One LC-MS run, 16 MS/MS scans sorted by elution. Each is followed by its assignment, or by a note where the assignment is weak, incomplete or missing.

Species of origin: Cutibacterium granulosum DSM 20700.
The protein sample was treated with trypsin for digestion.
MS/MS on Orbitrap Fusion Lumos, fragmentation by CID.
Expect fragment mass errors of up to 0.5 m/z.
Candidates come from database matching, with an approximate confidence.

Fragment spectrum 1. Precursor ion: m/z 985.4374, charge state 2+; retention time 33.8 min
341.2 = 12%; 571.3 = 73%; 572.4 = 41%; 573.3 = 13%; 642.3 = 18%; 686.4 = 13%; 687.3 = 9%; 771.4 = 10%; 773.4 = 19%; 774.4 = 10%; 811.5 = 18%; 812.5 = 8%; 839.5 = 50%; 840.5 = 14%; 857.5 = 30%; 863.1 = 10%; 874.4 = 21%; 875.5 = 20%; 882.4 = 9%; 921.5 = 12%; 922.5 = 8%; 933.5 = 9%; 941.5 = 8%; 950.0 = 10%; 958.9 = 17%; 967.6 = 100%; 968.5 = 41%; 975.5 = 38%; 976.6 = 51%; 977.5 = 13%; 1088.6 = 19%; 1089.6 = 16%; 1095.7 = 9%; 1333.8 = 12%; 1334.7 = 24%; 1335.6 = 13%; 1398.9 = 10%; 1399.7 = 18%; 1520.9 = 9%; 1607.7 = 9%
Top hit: NM(ox)TSGEGGMITTSDPEVAR isolated at M+1
Probability: 0.55
Alternatives: NMTSGEGGM(ox)ITTSDPEVAR isolated at M+1, 0.30
Precursor neutral mass: 1968.860 Da (M+1 peak)
Marked peaks (first sequence):
571.3  y5
686.4  y6
773.4  y7
874.4  y8
975.5  y9
1088.6  y10
1333.8  y13
857.5  y8-17
1607.7  b16-17
774.4  y7 isotope
1089.6  y10 isotope

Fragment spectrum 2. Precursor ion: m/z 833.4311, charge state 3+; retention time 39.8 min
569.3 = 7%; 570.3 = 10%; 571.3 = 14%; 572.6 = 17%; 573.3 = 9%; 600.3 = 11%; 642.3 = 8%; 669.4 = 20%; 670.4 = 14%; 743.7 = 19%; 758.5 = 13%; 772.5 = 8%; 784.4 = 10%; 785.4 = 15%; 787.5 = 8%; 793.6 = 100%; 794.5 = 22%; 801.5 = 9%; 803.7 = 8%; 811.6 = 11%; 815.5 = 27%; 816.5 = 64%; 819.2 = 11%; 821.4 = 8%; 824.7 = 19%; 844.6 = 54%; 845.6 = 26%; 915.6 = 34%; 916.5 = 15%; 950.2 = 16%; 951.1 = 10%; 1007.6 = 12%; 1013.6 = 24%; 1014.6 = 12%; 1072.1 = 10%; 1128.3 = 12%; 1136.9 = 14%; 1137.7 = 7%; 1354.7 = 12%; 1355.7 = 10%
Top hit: LLEEN(deam)GDKIPEDTKAPVTESIAK
Probability: 0.90
Theoretical neutral mass: 2497.2799 Da; Explained intensity: 40%; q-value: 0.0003; Precursor neutral mass: 2497.271 Da
Marked peaks:
844.6  y8
915.6  y9
743.7  y14^2
950.2  y18^2
1007.6  y19^2
1072.1  y20^2
1136.9  y21^2
758.5  y21^3
600.3  b5
772.5  b7
1013.6  b9
1354.7  b12
845.6  y8 isotope
916.5  y9 isotope
1014.6  b9 isotope
1355.7  b12 isotope

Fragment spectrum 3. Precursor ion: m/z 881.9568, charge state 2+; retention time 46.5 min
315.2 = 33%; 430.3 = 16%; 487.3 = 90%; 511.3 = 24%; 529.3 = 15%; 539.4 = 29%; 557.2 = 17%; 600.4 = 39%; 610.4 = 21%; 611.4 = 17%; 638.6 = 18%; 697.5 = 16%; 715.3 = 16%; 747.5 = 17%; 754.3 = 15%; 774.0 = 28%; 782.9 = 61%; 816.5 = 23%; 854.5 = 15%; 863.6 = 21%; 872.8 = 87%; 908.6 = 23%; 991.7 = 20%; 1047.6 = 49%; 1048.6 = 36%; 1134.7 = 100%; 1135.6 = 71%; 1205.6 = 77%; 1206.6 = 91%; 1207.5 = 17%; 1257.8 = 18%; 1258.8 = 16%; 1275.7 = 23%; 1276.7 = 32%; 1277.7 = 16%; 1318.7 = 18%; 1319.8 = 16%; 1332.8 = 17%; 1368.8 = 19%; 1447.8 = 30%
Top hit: VVSGTIASGDQFIGDPAK isolated at M+1
Probability: 0.99
Theoretical neutral mass: 1760.8945 Da; Explained intensity: 68%; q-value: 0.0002; Precursor neutral mass: 1761.899 Da (M+1 peak)
Marked peaks:
315.2  y3
430.3  y4
487.3  y5
600.4  y6
747.5  y7
1047.6  y10
1134.7  y11
1205.6  y12
1318.7  y13
782.9  y16^2
557.2  b6
715.3  b8
1275.7  b13
1332.8  b14
1447.8  b15
539.4  b6-18
610.4  b7-18
697.5  b8-18
529.3  a6
872.8  prec-18^2
1048.6  y10 isotope
1135.6  y11 isotope
1319.8  y13 isotope

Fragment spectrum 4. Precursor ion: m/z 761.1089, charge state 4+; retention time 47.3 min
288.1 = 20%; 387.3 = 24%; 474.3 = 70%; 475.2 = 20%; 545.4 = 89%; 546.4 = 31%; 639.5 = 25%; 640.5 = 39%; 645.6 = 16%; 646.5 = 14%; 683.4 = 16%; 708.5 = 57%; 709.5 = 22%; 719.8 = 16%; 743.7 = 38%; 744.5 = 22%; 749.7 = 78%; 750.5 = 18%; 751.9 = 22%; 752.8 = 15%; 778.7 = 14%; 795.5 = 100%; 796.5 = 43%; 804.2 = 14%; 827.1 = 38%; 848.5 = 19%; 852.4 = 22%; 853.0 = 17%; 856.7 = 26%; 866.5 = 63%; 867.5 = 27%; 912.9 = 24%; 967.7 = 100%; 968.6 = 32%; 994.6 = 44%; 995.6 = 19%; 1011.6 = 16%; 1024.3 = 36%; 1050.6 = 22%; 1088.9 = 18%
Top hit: HDVNAYTYTHNDGSQTELQASYASVLR isolated at M+1
Probability: 0.80
Precursor neutral mass: 3040.406 Da (M+1 peak)
Marked peaks:
288.1  y2
387.3  y3
474.3  y4
545.4  y5
708.5  y6
795.5  y7
866.5  y8
994.6  y9
852.4  b15^2
967.7  b17^2
645.6  b17^3
1024.3  b18^2
749.7  b20^3
778.7  b21^3
856.7  b23^3
848.5  y8-18
683.4  b6-17 or b18^3
475.2  y4 isotope
546.4  y5 isotope
709.5  y6 isotope
796.5  y7 isotope
867.5  y8 isotope
995.6  y9 isotope

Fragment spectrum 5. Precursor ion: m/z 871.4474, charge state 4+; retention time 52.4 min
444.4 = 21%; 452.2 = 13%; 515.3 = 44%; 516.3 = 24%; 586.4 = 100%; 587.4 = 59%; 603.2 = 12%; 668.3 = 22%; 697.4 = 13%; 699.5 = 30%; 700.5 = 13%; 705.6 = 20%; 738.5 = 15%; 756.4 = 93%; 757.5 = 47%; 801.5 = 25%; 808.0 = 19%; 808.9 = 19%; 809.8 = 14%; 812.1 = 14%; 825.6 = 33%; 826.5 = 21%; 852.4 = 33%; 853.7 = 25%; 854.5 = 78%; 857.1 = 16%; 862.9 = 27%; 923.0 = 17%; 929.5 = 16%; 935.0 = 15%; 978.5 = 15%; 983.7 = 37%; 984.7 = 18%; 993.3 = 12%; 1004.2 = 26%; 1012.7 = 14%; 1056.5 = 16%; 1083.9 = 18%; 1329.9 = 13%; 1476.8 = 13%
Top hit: RTPVVNASWDDETGQIVHHEQVNLGIAAATPR isolated at M+1
Probability: 0.80
Alternatives: RTPVVN(deam)ASWDDETGQIVHHEQVNLGIAAATPR, 0.10
Precursor neutral mass: 3481.760 Da (M+1 peak)
Marked peaks (first sequence):
444.4  y4
515.3  y5
586.4  y6
699.5  y7
756.4  y8
983.7  y10
1476.8  y14
857.1  y16^2
1056.5  y20^2
738.5  b7
825.6  b8
935.0  b17^2
852.4  y9-17
700.5  y7 isotope
757.5  y8 isotope
826.5  b8 isotope
984.7  y10 isotope

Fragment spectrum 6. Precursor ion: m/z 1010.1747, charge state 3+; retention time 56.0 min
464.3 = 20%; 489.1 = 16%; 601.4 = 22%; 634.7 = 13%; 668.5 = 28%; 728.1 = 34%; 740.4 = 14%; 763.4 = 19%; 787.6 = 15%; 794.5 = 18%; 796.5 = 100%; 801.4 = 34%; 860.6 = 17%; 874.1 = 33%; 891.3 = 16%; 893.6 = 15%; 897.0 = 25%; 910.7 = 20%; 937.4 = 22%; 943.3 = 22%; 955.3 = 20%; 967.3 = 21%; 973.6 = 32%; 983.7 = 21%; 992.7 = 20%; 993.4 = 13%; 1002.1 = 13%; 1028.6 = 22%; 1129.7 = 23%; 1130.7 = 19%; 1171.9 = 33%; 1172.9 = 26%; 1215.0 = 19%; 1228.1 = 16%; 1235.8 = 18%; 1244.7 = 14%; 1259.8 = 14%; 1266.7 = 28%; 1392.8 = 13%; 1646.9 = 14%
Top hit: TVSGEVIASTFDRPADDHTQVAELAIER isolated at M+1
Probability: 0.90
Theoretical neutral mass: 3026.4945 Da; Explained intensity: 26%; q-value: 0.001; Precursor neutral mass: 3027.502 Da (M+1 peak)
Marked peaks:
601.4  y5
801.4  y7
1028.6  y9
1129.7  y10
1266.7  y11
1171.9  y21^2
1228.1  y22^2
943.3  y26^3
1646.9  b16
1130.7  y10 isotope

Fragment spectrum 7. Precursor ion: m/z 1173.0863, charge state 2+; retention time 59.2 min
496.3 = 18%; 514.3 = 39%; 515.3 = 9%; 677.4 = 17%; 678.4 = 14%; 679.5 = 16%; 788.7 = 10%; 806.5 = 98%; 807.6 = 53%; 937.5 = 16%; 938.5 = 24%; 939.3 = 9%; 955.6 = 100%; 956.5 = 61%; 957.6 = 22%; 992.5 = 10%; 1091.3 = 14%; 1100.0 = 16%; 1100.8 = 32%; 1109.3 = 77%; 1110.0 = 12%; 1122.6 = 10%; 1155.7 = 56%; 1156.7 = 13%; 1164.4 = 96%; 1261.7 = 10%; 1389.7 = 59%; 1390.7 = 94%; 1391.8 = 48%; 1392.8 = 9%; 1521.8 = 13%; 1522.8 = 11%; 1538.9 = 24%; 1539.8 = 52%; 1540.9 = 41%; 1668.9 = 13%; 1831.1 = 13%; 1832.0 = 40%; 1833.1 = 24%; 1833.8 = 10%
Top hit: ERIDNLVDAYSFDEVGAFRK isolated at M+1
Probability: 0.65
Alternatives: ERIDN(deam)LVDAYSFDEVGAFRK, 0.25
Precursor neutral mass: 2344.158 Da (M+1 peak)
Marked peaks (first sequence):
677.4  y6
806.5  y7
1155.7  y10
1389.7  y12
1831.1  y16
514.3  b4
955.6  b8
1538.9  b13
496.3  b4-18
937.5  b8-18
938.5  b8-17
1521.8  b13-17
1164.4  prec-17^2
515.3  b4 isotope
807.6  y7 isotope
939.3  b8-17 isotope
956.5  b8 isotope
1156.7  y10 isotope
1522.8  b13-17 isotope

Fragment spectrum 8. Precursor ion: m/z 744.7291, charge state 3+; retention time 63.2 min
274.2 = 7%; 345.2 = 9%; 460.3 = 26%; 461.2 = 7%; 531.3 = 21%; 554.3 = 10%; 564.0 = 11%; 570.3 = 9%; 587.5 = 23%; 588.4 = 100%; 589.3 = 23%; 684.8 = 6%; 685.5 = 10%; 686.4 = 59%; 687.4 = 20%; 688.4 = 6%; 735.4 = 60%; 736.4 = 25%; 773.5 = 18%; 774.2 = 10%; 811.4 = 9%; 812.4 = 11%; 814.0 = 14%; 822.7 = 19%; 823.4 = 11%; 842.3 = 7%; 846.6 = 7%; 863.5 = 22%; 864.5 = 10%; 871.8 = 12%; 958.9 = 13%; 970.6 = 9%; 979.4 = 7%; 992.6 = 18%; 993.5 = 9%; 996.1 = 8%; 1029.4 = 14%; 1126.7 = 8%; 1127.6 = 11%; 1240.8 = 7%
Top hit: SKGNTVVPTEIIEQFGADAVR isolated at M+1
Probability: 0.98
Theoretical neutral mass: 2230.1594 Da; Explained intensity: 80%; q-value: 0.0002; Precursor neutral mass: 2231.165 Da (M+1 peak)
Marked peaks:
274.2  y2
345.2  y3
460.3  y4
531.3  y5
588.4  y6
735.4  y7
863.5  y8
992.6  y9
773.5  y14^2
587.5  b6
686.4  b7
1126.7  b11
564.0  b11^2
684.8  b13^2
822.7  b15^2
979.4  b19^2
1029.4  b20^2
846.6  y8-17
970.6  b19-18^2
570.3  b6-17 or y6-18
461.2  y4 isotope
589.3  y6 isotope
687.4  b7 isotope
736.4  y7 isotope
864.5  y8 isotope
993.5  y9 isotope

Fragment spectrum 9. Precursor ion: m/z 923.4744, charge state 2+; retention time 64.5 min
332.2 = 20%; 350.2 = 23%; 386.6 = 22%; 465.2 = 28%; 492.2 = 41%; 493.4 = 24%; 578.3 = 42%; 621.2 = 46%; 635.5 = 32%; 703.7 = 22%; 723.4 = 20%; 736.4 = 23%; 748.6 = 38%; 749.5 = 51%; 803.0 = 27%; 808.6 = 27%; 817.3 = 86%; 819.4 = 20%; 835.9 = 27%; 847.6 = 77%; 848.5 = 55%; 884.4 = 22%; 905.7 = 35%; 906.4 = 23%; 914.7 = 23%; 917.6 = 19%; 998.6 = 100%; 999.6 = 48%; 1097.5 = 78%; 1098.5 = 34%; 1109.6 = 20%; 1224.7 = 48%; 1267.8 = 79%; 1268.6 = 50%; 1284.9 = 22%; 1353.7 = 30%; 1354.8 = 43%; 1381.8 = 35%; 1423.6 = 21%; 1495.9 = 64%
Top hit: VLHDLGLVDFDEPFTK isolated at M+1
Probability: 0.99
Theoretical neutral mass: 1843.9356 Da; Explained intensity: 69%; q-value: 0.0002; Precursor neutral mass: 1844.934 Da (M+1 peak)
Marked peaks:
492.2  y4
621.2  y5
736.4  y6
998.6  y8
1097.5  y9
1267.8  y11
1495.9  y13
817.3  y14^2
350.2  b3
465.2  b4
578.3  b5
635.5  b6
748.6  b7
847.6  b8
1109.6  b10
1224.7  b11
1353.7  b12
332.2  b3-18
848.5  b8 isotope
999.6  y8 isotope
1098.5  y9 isotope
1268.6  y11 isotope

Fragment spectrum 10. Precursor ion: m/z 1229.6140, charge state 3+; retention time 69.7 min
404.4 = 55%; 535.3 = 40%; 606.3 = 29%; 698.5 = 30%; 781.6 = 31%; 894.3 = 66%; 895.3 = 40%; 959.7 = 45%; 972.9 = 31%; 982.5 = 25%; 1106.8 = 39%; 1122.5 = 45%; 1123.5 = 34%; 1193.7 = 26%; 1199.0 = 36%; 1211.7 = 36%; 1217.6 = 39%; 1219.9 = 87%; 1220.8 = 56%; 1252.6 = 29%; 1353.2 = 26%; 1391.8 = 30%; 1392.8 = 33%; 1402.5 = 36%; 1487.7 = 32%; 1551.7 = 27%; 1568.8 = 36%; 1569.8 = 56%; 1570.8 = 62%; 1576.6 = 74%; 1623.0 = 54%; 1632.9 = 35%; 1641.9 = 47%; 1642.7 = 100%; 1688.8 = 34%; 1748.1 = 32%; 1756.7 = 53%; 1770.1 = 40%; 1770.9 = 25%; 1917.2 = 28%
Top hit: VTVVAAHTQAQLPSSVEVVTVDTTEDLC(cam)Q(deam)AMTQR isolated at M+1
Probability: 0.85
Theoretical neutral mass: 3684.7975 Da; Explained intensity: 49%; Precursor neutral mass: 3685.820 Da (M+1 peak)
Marked peaks:
404.4  y3
535.3  y4
606.3  y5
1252.6  y10
1569.8  y13
1770.1  y15
1106.8  b11
1219.9  b12
1917.2  b19
1217.6  b24^2
1576.6  b30^2
1641.9  b31^2
1756.7  b33^2
1551.7  y13-18
1632.9  b31-18^2
1220.8  b12 isotope
1570.8  y13 isotope
1770.9  y15 isotope

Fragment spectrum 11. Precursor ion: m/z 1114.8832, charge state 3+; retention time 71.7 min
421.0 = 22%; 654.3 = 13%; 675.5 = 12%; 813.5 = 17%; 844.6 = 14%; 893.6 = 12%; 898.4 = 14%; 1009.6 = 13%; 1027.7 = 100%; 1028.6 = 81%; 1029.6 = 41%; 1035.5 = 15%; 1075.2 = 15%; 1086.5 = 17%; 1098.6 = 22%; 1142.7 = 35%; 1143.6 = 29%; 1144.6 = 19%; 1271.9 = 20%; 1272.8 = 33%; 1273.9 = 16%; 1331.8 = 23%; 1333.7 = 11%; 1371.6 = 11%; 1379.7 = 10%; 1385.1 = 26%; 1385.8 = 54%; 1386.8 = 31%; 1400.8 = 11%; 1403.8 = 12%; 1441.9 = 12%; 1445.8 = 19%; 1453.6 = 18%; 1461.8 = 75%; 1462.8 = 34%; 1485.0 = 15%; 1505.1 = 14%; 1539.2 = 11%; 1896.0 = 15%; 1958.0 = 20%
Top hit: GYLSPYMVTDQDRMEAVIEDPYILIHSGK isolated at M+2
Probability: 0.85
Theoretical neutral mass: 3339.6156 Da; Explained intensity: 37%; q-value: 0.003; Precursor neutral mass: 3341.628 Da (M+2 peak)
Marked peaks:
654.3  y6
1027.7  y9
1142.7  y10
1271.9  y11
1385.1  y12
1400.8  b24^2
1009.6  y9-18
1098.6  y19-18^2
893.6  b8-18
1028.6  y9 isotope
1143.6  y10 isotope

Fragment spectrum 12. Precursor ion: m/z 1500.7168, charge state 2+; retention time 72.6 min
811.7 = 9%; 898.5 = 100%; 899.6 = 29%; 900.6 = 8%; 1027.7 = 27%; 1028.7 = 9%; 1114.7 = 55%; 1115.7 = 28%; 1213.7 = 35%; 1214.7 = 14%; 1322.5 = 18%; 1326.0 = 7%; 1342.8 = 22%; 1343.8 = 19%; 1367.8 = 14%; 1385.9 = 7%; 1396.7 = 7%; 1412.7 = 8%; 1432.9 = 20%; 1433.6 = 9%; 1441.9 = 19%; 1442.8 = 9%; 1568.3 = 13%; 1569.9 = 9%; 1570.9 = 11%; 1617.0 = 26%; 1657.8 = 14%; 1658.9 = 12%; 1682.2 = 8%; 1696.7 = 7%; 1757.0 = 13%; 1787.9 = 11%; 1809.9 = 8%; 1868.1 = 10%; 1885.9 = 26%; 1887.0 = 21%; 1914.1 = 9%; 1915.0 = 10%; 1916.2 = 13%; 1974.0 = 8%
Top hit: IEDPLGWC(cam)DGTWQ(deam)VEVSEPGAQAVVTR
Probability: 0.55
Alternatives: IEDPLGWC(cam)DGTWQVEVSEPGAQAVVTR isolated at M+1, 0.30
Precursor neutral mass: 2999.419 Da
Marked peaks (first sequence):
898.5  y9
1027.7  y10
1114.7  y11
1213.7  y12
1342.8  y13
1441.9  y14
1570.9  y15
1757.0  y16
1915.0  y18
1322.5  y24^2
1658.9  b14
1787.9  b15
1974.0  b17
1412.7  b12-18
899.6  y9 isotope
1028.7  y10 isotope
1115.7  y11 isotope
1214.7  y12 isotope
1343.8  y13 isotope
1442.8  y14 isotope
1916.2  y18 isotope

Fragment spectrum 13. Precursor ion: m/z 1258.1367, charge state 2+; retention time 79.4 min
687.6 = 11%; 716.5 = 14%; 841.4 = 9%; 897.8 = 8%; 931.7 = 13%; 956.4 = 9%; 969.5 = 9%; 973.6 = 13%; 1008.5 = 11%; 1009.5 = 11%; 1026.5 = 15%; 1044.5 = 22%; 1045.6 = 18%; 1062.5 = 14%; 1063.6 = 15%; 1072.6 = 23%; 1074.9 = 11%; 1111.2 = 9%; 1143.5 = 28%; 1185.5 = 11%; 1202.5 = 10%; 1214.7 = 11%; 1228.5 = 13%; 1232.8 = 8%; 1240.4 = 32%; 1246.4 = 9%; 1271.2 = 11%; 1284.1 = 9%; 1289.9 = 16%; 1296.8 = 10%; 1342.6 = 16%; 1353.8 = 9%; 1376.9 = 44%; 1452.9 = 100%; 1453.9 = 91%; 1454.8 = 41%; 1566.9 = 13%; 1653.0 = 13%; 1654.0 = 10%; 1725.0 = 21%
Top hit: LIASENYASLPVLATMGTWFSDK isolated at M+1
Probability: 0.60
Precursor neutral mass: 2514.259 Da (M+1 peak)
Marked peaks:
1072.6  y9
1143.5  y10
1452.9  y13
1653.0  y15
1062.5  b10
931.7  b9-18
1044.5  b10-18
1353.8  b13-18
1453.9  y13 isotope
1654.0  y15 isotope

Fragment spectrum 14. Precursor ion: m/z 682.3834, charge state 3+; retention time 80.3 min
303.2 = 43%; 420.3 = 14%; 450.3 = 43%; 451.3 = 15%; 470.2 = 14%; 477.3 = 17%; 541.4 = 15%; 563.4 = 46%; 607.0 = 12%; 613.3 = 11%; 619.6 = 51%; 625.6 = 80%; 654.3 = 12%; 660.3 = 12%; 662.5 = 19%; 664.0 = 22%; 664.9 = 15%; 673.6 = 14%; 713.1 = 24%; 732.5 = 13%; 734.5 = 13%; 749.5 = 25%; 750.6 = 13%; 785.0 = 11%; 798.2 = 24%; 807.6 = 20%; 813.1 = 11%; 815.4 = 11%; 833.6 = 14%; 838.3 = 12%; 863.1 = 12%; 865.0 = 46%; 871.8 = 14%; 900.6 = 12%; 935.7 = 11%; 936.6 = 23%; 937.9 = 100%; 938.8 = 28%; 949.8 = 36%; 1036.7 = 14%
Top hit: AVPLSVEQALTDASVLFGVK isolated at M+1
Probability: 0.70
Alternatives: AVPLSVEQ(deam)ALTDASVLFGVK, 0.20
Precursor neutral mass: 2044.128 Da (M+1 peak)
Marked peaks (first sequence):
303.2  y3
450.3  y4
563.4  y5
662.5  y6
749.5  y7
1036.7  y10
937.9  y18^2
613.3  b12^2
798.2  b16^2
871.8  b17^2
949.8  b19^2
732.5  y7-17 or b15-18^2
451.3  y4 isotope
750.6  y7 isotope

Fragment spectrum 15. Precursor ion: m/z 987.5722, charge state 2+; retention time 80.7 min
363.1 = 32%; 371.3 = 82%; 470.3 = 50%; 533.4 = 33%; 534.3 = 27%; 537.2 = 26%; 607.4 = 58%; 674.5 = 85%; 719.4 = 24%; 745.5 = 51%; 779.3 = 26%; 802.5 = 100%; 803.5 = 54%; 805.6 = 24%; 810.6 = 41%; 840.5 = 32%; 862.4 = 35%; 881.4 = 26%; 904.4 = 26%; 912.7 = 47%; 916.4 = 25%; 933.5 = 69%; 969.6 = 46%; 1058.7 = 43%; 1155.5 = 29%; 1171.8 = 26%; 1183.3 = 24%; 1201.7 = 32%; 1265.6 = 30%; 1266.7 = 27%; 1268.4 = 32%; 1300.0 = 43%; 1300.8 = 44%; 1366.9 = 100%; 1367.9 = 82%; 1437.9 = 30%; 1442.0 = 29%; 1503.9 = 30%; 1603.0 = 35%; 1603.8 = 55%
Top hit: GFLFAAPVALAIGAGFVPVR isolated at M+1
Probability: 0.90
Theoretical neutral mass: 1972.1298 Da; Explained intensity: 49%; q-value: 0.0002; Precursor neutral mass: 1973.130 Da (M+1 peak)
Marked peaks:
371.3  y3
470.3  y4
674.5  y6
745.5  y7
802.5  y8
1366.9  y14
1437.9  y15
719.4  y15^2
607.4  b6
1058.7  b11
1171.8  b12
1503.9  b16
1603.0  b17
969.6  b10-18 or y10-17
1367.9  y14 isotope

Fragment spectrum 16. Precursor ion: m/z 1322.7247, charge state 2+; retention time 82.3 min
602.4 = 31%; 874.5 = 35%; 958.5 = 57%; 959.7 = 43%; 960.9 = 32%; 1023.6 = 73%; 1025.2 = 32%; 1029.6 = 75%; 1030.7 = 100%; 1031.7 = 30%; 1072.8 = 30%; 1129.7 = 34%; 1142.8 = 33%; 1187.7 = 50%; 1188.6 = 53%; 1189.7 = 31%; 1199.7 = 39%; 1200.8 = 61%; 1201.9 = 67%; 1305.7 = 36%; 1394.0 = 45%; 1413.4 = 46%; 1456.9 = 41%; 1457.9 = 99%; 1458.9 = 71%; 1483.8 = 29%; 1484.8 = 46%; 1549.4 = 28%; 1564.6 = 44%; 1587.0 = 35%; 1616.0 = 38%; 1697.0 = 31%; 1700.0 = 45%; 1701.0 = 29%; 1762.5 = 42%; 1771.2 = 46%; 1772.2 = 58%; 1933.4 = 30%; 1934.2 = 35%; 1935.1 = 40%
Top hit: no reliable match
Precursor neutral mass: 2643.435 Da